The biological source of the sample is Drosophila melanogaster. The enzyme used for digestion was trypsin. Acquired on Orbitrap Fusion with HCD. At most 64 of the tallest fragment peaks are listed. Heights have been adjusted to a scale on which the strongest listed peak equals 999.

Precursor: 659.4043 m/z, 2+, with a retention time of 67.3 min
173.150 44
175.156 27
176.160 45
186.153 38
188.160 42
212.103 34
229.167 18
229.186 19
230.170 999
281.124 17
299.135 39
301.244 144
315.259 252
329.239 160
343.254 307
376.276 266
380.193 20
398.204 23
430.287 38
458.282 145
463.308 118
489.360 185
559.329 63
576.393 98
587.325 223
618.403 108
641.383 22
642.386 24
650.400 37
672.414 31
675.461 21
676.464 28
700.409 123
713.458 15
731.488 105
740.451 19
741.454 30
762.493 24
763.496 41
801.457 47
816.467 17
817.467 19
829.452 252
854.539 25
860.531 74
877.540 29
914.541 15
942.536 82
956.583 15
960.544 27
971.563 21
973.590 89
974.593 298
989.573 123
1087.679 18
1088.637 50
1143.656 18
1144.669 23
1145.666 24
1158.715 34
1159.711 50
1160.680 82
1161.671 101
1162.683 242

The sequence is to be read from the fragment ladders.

With m/z 659.4043 and charge 2+, the precursor has a neutral mass of 1316.794 Da.

Start at 19.018 (water plus a proton) and follow the y series from the C-terminus:
y1 376.276: +357.258 = K(+229.16)
y2 489.360: +113.084 = L/I
y3 618.403: +129.043 = E
y4 731.488: +113.085 = L/I
y5 860.531: +129.043 = E
y6 989.573: +129.042 = E
Remainder from the last y ion to MH+: 328.23 = V with the terminal +229.16

b ladder (N-terminus first), start = proton (1.007):
b1 329.239: +328.232 = V with the terminal +229.16
b2 458.282: +129.043 = E
b3 587.325: +129.043 = E
b4 700.409: +113.084 = L/I
b5 829.452: +129.043 = E
b6 942.536: +113.084 = L/I
Gap between the last b ion and the whole peptide (MH+, less water): 357.25 = K(+229.16)

The peptide (tmt)-VEELELK(tmt) is the match, with a theoretical mass of 1316.796 Da. These steps cannot tell L from I.

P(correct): 0.99
Peak assignments:
y1 +K(tmt): 376.276
y2 +L: 489.360
y3 +E: 618.403
y4 +L: 731.488
y5 +E: 860.531
y6 +E: 989.573
b1 +(tmt)-V: 329.239
b2 +E: 458.282
b3 +E: 587.325
b4 +L: 700.409
b5 +E: 829.452
b6 +L: 942.536
y6-18: 971.563
a1: 301.244
a2: 430.287
a3: 559.329
a4: 672.414
a5: 801.457
a6: 914.541
precursor-18^2: 650.400
tag ion: 230.170
Another precursor seems to contribute: (tmt)-LPNSVLSK(tmt) [z=2] - y2 463.308, y3 576.393, b4 641.383, y4 675.461, b5 740.451, y5 762.493, y7 973.590